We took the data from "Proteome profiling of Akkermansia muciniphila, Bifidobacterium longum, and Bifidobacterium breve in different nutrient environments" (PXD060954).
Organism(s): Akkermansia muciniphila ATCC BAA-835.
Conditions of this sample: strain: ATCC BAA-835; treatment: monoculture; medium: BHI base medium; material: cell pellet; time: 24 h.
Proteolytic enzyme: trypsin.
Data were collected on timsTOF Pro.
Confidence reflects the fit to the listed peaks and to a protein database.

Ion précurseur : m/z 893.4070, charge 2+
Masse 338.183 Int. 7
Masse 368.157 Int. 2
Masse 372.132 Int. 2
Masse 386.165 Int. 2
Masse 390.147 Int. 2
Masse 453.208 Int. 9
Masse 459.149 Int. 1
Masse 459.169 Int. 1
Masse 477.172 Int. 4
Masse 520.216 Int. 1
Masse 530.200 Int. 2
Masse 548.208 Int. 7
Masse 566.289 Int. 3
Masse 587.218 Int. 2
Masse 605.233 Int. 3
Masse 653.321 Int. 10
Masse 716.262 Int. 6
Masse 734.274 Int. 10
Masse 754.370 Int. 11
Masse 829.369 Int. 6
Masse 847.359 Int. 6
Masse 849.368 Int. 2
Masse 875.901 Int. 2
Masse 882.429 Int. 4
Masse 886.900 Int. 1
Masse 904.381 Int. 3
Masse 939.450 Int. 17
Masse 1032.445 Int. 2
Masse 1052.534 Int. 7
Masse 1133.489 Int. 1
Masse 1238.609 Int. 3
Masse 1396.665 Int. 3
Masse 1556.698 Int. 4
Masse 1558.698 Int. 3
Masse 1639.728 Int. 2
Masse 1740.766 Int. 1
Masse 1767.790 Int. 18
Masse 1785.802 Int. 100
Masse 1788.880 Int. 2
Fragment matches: 338.183 [y2 +YR], 453.208 [y3 +D], 566.289 [y4 +I], 653.321 [y5 +S], 754.370 [y6 +T], 882.429 [y7 +Q], 939.450 [y8 +G], 1052.534 [y9 +L], 1238.609 [y11 +GE], 1396.665 [y13 +SA], 1556.698 [y14 +C[Carbamidomethyl]], 829.369 [y15(2+) +T], 390.147 [b4], 477.172 [b5 +S], 548.208 [b6 +A], 605.233 [b7 +G], 734.274 [b8 +E], 847.359 [b9 +L], 904.381 [b10 +G], 1032.445 [b11 +Q], 1133.489 [b12 +T], 1639.728 [y15-H2O], 372.132 [b4-H2O], 459.169 [b5-H2O], 530.200 [b6-H2O], 587.218 [b7-H2O], 716.262 [b8-H2O], 520.216 [a6], 1785.802 [parent]
Proposed peptides:
1. GATC[Carbamidomethyl]SAGELGQTSIDYR [firm]
Elemental formula: C72H116N22O29S | Calculated monoisotopic mass: 1784.7999 Da | Precursor mass error: -0.3 ppm | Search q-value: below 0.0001 | Protein's organism: Akkermansia muciniphila | Order not shown by the fragments: G1-A2, Y16-R17